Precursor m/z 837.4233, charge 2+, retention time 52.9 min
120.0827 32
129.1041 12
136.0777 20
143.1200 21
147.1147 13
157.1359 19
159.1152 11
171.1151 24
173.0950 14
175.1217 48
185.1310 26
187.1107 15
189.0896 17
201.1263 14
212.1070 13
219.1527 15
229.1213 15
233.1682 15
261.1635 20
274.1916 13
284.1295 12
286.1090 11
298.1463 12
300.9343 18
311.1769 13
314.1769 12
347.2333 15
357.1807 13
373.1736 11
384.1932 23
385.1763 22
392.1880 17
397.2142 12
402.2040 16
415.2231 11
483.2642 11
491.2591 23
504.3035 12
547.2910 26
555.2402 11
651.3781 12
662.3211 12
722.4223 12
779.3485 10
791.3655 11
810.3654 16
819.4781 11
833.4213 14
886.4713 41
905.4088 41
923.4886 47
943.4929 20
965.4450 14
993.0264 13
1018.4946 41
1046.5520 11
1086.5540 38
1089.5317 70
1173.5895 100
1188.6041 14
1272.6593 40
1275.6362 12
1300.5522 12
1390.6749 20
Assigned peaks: 175.1217 = y1+ +R | 274.1916 = y2+ +V | 504.3035 = y4+ +MV | 651.3781 = y5+ +F | 923.4886 = y8+ +SNA | 1086.5540 = y9+ +Y | 1173.5895 = y10+ +S | 1272.6593 = y11+ +V | 187.1107 = b2+ +VS | 402.2040 = b4+ +NT | 284.1295 = b3-NH3+ | 384.1932 = b4-H2O+ | 385.1763 = b4-NH3+ | 483.2642 = b5-H2O+ | 159.1152 = a2+ | 120.0827 = immonium F | 136.0777 = immonium Y
Match: VSNTVSYSNAFMVVR
Match probability: 0.90
Runners-up: none found
Mods: none | Formula: C73H116N20O23S | Theoretical neutral mass: 1672.8243 Da | Error: +4.6 ppm | Intensity explained: 36% | Backbone bonds with an ion: 9 of 14 | Protein: DUF948 domain-containing protein (BTBSAS_200006, A0A1D2JX49) | Taxon: Brochothrix thermosphacta | Measured neutral mass: 1672.832 Da | Order not fixed by the main ion series: V1-S2, N3-T4, S8-A10, M12-V13

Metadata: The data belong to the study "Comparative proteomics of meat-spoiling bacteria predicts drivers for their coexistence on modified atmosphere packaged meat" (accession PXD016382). Sample conditions: material: bacterial cells; medium: meat simulation medium; time: exponential growth phase. The peptides result from digestion with trypsin. Note that the data were acquired on Q Exactive HF-X with HCD fragmentation.